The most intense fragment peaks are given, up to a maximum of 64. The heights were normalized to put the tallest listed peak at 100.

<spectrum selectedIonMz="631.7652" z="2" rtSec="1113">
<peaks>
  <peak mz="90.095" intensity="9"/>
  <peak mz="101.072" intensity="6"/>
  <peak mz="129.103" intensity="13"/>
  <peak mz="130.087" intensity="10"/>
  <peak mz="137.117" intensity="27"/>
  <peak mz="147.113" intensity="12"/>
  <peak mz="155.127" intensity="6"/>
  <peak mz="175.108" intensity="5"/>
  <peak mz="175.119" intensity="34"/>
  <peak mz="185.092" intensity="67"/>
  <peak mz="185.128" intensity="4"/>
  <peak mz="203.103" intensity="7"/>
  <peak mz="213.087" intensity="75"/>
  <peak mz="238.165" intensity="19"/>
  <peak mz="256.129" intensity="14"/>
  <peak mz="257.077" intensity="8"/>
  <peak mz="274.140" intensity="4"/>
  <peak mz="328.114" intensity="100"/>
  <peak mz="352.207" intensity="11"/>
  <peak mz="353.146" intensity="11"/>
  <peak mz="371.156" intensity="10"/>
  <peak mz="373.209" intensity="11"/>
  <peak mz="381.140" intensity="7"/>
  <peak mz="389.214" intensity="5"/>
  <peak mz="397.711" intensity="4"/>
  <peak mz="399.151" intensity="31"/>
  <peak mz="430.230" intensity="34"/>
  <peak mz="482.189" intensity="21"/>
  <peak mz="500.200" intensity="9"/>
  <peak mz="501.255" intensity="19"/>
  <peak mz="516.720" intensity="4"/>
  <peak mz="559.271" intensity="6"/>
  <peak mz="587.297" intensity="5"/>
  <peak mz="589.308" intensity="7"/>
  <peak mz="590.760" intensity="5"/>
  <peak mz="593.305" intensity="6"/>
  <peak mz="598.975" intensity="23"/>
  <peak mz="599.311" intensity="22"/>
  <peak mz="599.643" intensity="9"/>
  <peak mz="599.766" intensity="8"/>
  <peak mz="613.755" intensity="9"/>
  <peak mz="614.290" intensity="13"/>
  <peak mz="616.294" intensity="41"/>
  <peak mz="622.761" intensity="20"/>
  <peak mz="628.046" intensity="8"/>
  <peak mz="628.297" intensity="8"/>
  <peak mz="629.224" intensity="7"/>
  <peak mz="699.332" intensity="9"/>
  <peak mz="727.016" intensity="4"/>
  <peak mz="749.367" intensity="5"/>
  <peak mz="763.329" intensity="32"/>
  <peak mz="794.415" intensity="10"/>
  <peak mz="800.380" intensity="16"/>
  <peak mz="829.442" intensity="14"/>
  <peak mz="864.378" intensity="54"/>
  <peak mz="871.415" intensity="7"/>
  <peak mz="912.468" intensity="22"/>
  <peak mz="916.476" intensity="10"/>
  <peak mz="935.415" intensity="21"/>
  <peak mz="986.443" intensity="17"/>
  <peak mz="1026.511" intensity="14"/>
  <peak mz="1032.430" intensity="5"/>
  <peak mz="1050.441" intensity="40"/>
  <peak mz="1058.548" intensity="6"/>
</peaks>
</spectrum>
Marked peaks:
| m/z | ion |
|---|---|
| 147.113 | y1 |
| 373.209 | y3 |
| 430.230 | y4 |
| 559.271 | y5 |
| 616.294 | y6 |
| 763.329 | y7 |
| 864.378 | y8 |
| 935.415 | y9 |
| 1050.441 | y10 |
| 213.087 | b2 |
| 328.114 | b3 |
| 399.151 | b4 |
| 500.200 | b5 |
| 129.103 | y1-H2O |
| 130.087 | y1-NH3 |
| 699.332 | y7-CH4SO |
| 800.380 | y8-CH4SO |
| 871.415 | y9-CH4SO |
| 986.443 | y10-CH4SO |
| 1032.430 | y10-H2O |
| 516.720 | y10-H2O^2 |
| 381.140 | b4-H2O |
| 482.189 | b5-H2O |
| 629.224 | b6-H2O |
| 185.092 | a2 |
| 371.156 | a4 |
| 599.766 | prec-CH4SO^2 |
| 622.761 | prec-H2O^2 |
Potential peptides:
#1 (+26.02)-ADDATM(+15.99)GEGPEK 0.85
#2 something else 0.15
Mods: an acetaldehyde adduct on the N-terminus and oxidation on M6
Theoretical neutral mass: 1261.5132 Da
Precursor mass error: +2.1 ppm
Explained intensity: 64%
Bond coverage: 9 of 11
Protein: Protein ROP (Rop, Q07327)
Protein's organism: Drosophila melanogaster

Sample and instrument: The sample analysed here came from Drosophila melanogaster. Sample details: strain: S2R+; material: cells; silac mix: Hakai knockdown (heavy) vs lacZ control knockdown (light), forward. Digestion was done with trypsin. Note that the data were acquired on Q Exactive Plus with HCD fragmentation.